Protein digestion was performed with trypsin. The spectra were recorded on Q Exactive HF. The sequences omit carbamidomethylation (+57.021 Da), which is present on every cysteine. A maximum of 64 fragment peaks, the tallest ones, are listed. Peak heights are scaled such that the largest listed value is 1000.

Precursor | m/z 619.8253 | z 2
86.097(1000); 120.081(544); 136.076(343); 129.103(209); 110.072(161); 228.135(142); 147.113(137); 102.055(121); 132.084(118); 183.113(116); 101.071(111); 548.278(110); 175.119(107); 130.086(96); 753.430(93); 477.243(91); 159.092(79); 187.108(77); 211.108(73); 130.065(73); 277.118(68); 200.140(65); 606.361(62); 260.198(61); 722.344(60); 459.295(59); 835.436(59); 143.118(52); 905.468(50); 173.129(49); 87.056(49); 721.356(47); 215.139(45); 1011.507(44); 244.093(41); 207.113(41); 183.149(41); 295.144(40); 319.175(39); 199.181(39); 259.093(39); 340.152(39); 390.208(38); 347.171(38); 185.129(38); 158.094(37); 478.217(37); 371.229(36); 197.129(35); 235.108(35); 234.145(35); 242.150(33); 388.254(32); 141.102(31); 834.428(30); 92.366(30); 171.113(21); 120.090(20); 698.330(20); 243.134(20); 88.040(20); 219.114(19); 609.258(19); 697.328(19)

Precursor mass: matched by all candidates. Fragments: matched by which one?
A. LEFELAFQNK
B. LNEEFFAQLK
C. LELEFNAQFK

The answer is B, LNEEFFAQLK.

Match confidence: 0.99
Fragment matches:
| m/z | ion |
|---|---|
| 86.097 | L/I immonium |
| 87.056 | N immonium |
| 101.071 | Q immonium |
| 102.055 | E immonium |
| 120.081 | F immonium |
| 129.103 | y1-H2O |
| 130.086 | y1-NH3 |
| 147.113 | y1 |
| 200.140 | a2 |
| 211.108 | b2-NH3 |
| 219.114 | int. FA |
| 228.135 | b2 |
| 242.150 | int. QL |
| 244.093 | int. NE |
| 259.093 | int. EE |
| 260.198 | y2 |
| 277.118 | int. EF |
| 295.144 | int. FF |
| 340.152 | b3-NH3 |
| 347.171 | int. FAQ |
| 371.229 | y3-NH3 |
| 388.254 | y3 |
| 459.295 | y4 |
| 606.361 | y5 |
| 753.430 | y6 |
| 1011.507 | y8 |